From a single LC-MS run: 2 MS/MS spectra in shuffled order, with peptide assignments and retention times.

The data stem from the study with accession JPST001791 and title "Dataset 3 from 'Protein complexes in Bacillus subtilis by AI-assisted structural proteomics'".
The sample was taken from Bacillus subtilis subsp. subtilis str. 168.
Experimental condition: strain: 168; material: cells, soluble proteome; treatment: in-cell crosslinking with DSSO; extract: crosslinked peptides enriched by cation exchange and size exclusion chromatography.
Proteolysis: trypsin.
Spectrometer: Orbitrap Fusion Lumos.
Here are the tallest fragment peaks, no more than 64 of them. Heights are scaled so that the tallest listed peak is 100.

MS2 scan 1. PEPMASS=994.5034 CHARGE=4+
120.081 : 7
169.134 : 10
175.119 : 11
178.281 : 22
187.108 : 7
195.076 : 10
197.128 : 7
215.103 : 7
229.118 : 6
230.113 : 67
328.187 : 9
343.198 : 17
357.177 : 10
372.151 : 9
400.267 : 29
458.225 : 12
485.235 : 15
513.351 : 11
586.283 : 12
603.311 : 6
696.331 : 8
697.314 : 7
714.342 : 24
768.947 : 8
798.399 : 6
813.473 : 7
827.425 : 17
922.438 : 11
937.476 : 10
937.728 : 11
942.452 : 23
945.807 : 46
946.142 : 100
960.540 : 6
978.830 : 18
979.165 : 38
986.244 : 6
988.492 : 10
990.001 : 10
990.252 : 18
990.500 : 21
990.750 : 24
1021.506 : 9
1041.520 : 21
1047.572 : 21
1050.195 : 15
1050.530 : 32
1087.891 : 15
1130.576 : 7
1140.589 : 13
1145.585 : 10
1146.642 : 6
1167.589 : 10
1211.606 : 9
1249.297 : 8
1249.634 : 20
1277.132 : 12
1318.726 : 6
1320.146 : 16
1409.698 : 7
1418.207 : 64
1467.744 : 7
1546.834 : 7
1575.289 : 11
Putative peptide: TQIDQQIDVVPVSDFTQYDHVLDTAVSFNWIPKR
Conf.: high
Peak labels: 946.142 = y24(3+) iso1; 230.113 = b2; 1418.207 = y24(2+); 945.807 = y24(3+); 979.165 = y25(3+) iso1; 1050.530 = y27(3+) iso1; 400.267 = y3; 990.750 = precursor-NH3(4+) iso2; 714.342 = b6; 942.452 = b8; 1041.520 = b9; 990.500 = precursor-NH3(4+) iso1; 1047.572 = y8; 1249.634 = y32(3+) iso1; 978.830 = y25(3+); 990.252 = precursor-NH3(4+); 827.425 = b7; 343.198 = b3; 1320.146 = y22(2+); 1087.891 = y28(3+); 1050.195 = y27(3+); 485.235 = QIDQ internal; 1140.589 = b10; 586.283 = b5; 458.225 = b4; 513.351 = y4; 175.119 = y1; 357.177 = QID internal; 1145.585 = y19(2+); 169.134 = VP-CO internal; 990.001 = precursor-H2O(4+); 372.151 = DQQ internal; 1211.606 = y31(3+); 328.187 = IDV internal; 696.331 = b6-H2O; 1249.297 = y32(3+); 1467.744 = y25(2+); 813.473 = y6; 697.314 = b6-NH3; 187.108 = VS internal; 1409.698 = y24-NH3(2+); 215.103 = DV internal; 197.128 = VP internal; 120.081 = Imm-F; 1546.834 = y13; 1130.576 = y29(3+); 229.118 = ID internal; 960.540 = y7; 1146.642 = y9; 1318.726 = y11
RT: 84.0 min

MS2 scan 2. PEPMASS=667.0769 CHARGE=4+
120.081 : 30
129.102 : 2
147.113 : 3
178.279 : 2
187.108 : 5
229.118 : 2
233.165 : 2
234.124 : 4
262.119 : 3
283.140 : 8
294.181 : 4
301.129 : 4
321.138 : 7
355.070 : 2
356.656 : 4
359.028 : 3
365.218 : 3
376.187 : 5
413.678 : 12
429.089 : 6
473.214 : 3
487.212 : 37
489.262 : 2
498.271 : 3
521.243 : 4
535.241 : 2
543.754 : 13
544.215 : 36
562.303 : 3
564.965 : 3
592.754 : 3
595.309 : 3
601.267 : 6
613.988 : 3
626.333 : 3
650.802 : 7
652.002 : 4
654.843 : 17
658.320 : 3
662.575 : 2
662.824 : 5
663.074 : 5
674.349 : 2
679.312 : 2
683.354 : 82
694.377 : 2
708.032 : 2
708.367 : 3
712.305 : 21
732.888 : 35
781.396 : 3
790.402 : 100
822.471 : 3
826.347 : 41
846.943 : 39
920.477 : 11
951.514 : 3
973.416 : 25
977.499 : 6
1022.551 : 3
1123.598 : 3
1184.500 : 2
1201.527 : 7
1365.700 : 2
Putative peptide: HYGGEPANFLDVGGGATAEKVTEAFK
Conf.: high
Peak labels: 790.402 = y16(2+); 683.354 = y14(2+); 826.347 = b8; 846.943 = y17(2+); 487.212 = b9(2+); 544.215 = b5; 732.888 = y15(2+); 120.081 = Imm-F; 973.416 = b9; 712.305 = b7; 654.843 = y13(2+); 543.754 = b10(2+); 413.678 = b8(2+); 920.477 = y18(2+); 283.140 = PAN internal; 1201.527 = b11; 321.138 = b6(2+); 650.802 = b12(2+); 601.267 = b11(2+); 977.499 = y19(2+); 663.074 = precursor-NH3(4+) iso1; 662.824 = precursor-NH3(4+); 376.187 = FLD internal; 356.656 = b7(2+); 234.124 = NF-CO internal; 652.002 = y19(3+); 294.181 = y2; 301.129 = b2; 658.320 = PANFLD internal; 564.965 = y17(3+); 1022.551 = y9; 626.333 = y12(2+); 613.988 = y18(3+); 708.367 = y21(3+) iso1; 365.218 = y3; 1123.598 = y10; 147.113 = y1; 781.396 = y16-H2O(2+); 595.309 = y5; 951.514 = y8; 592.754 = b11-NH3(2+); 262.119 = NF internal; 822.471 = y7; 562.303 = y10(2+); 674.349 = y14-H2O(2+); 129.102 = y1-H2O; 535.241 = b10-NH3(2+); 1365.700 = y14; 679.312 = b13(2+); 1184.500 = b11-NH3; 229.118 = LD internal; 694.377 = y6; 708.032 = y21(3+); 662.575 = precursor-H2O(4+)
RT: 47.3 min